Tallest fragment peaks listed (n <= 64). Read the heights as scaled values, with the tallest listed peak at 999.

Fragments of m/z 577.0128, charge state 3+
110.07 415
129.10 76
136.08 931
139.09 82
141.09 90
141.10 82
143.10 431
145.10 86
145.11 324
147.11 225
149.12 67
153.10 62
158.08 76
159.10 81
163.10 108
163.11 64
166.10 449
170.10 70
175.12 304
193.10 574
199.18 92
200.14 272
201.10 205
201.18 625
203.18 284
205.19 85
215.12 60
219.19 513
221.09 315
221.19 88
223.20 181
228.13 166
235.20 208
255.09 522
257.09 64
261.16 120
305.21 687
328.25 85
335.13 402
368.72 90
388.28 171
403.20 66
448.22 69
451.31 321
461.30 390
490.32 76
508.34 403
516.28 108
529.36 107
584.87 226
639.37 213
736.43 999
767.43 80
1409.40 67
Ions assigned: y1 (451.31), y2 (508.34), y3 (639.37), y4 (736.43), y4++ (368.72), y5++ (584.87), b2 (221.09), b3 (335.13), b4 (448.22), y2-H2O (490.32), a2 (193.10), immonium Y (136.08)
Plausible peptides:
  GYNLLK[iTRAQ8plex]PMGK[iTRAQ8plex] (0.99)
Formula: C65[13C]14H133N19[15N]2O19S
Calculated mass: 1728.0218 Da
Error: -3.0 ppm
Backbone bonds with an ion: 8 of 9
Order not fixed by the main ion series: G1-Y2

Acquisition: Enzyme: trypsin. Instrument: Q Exactive.